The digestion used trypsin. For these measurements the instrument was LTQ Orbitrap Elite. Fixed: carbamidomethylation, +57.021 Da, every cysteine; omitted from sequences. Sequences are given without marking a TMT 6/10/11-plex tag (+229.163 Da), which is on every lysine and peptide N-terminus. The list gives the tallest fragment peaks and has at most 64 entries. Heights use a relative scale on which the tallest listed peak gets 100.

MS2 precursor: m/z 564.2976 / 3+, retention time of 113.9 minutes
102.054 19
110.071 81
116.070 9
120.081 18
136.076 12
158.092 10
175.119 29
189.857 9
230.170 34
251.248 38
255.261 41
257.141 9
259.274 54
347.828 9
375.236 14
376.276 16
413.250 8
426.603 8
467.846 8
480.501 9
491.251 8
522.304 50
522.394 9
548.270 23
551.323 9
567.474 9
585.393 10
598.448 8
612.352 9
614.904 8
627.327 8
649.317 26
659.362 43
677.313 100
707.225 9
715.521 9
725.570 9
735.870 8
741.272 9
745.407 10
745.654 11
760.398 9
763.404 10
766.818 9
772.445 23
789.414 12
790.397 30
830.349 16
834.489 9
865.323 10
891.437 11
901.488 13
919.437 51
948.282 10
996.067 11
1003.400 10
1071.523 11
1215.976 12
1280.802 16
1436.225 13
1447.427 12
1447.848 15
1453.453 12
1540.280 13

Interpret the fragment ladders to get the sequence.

The neutral mass of the precursor (m/z 564.2976, 3+) is 1689.871 Da.

The y ions, taken from the C-terminus, build up from water plus a proton (19.018):
y1 175.119: +156.101 = R
y3 375.236: +200.117 = a mass that would fit L/I + S, or T + V
y4 522.304: +147.068 = F
y5 659.362: +137.058 = H
y6 772.445: +113.083 = L/I
y7 901.488: +129.043 = E
Final y -> MH+: 789.39 = a stretch of undetermined residues

b ions, from the N-terminus, starting at a proton (1.007):
b2 491.251: +490.244 = a mass that would fit C(+57.02) + T, or M(+15.99) + N, after taking off the terminal +229.16
b3 548.270: +57.019 = G
b4 677.313: +129.043 = E
b5 790.397: +113.084 = L/I
b6 919.437: +129.040 = E

That gives [490.244]GELELHF[200.117]R; these steps do not settle the rest. Each L may be isoleucine.

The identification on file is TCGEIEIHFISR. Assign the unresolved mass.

Gap 490.244 -> [+229.1629]-TC[+57.0215] (490.241)
Gap 200.117 -> IS (200.116)
Total: 1689.871 Da calculated, 1689.871 Da from the precursor.

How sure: secure
Peak identities: 102.054 = imm(E), 110.071 = imm(H), 120.081 = imm(F), 158.092 = y1-NH3, 175.119 = y1, 230.170 = intact tag, 375.236 = y3, 491.251 = b2, 522.304 = y4, 548.270 = b3, 649.317 = a4, 659.362 = y5, 677.313 = b4, 772.445 = y6, 790.397 = b5, 901.488 = y7, 919.437 = b6